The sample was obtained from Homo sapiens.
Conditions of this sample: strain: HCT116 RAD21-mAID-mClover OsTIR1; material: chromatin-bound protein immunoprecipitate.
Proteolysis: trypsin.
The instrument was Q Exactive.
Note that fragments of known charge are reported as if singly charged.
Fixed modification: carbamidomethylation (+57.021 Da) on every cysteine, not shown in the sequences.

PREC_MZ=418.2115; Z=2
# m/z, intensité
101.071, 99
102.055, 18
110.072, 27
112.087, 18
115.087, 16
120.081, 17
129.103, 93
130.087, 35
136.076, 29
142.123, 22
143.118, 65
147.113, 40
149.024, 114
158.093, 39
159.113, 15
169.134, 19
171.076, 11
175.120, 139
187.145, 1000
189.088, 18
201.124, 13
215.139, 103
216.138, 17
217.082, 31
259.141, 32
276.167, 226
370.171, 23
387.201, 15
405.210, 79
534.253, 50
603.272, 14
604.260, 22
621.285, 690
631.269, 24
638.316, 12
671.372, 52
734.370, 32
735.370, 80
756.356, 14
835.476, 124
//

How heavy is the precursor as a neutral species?
Subtract 1.00728 from the m/z and multiply the result by 2: 834.408 Da.

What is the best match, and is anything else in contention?
TLSEETR
Reliability: 99%

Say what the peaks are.
102.055 immonium E, 112.087 immonium R-NH3, 158.093 y1-NH3, 175.120 y1, 187.145 a2, 189.088 SE-CO internal, 201.124 LS internal, 215.139 b2, 217.082 SE internal, 259.141 y2-NH3, 276.167 y2, 387.201 y3-H2O, 405.210 y3, 534.253 y4, 603.272 y5-H2O, 604.260 y5-NH3, 621.285 y5, 734.370 y6

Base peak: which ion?
It is a2 at m/z 187.145: the first 2 residues (TL), charge 1+, minus CO.

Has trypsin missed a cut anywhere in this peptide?
No missed cleavages.